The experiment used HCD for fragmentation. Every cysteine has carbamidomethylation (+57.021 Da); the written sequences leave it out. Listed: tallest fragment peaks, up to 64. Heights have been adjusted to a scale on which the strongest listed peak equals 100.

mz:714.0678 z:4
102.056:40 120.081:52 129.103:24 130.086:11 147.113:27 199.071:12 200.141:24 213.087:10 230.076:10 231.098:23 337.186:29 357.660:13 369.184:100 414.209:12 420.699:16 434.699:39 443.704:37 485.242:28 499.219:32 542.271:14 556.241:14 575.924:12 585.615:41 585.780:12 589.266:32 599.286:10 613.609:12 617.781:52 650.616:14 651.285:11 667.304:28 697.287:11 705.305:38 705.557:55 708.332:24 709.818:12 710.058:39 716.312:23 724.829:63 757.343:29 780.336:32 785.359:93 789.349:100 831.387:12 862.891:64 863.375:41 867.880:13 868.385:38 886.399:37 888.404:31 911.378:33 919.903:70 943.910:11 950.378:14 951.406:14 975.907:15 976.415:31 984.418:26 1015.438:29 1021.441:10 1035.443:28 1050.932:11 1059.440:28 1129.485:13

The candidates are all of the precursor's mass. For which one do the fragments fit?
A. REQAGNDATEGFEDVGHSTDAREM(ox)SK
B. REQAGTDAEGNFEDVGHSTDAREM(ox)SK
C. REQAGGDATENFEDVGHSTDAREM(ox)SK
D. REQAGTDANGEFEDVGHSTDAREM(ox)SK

Result: C, REQAGGDATENFEDVGHSTDAREM(ox)SK. Matched b and y ion counts: 12 for A, 15 for B, 21 for C and 12 for D.

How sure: 99%
What each peak is: imm. E 102.056; imm. F 120.081; y1-H2O 129.103; y1-NH3 130.086; y1 147.113; internal TE-H2O 213.087; internal GGD 230.076; internal TE 231.098; y6-CH4SO 2+ 337.186; b7 2+ 357.660; y6 2+ 369.184; b3 414.209; b9-H2O 2+ 434.699; b9 2+ 443.704; b4 485.242; b10-H2O 2+ 499.219; b5 542.271; b11-H2O 2+ 556.241; y11-CH4SO 2+ 585.780; y10 2+ 589.266; b6 599.286; y16 3+ 613.609; y11 2+ 617.781; y12 2+ 667.304; b7-NH3 697.287; prec-NH3 4+ 709.818; y13-NH3 2+ 716.312; y13 2+ 724.829; y14-CH4SO 2+ 757.343; y14-H2O 2+ 780.336; b8 785.359; y14 2+ 789.349; y15 2+ 862.891; b9-H2O 868.385; b9 886.399; y16-NH3 2+ 911.378; y16 2+ 919.903; y17-NH3 2+ 975.907; y17-NH3 2+ iso1 976.415; y17 2+ 984.418; b10 1015.438; b11 1129.485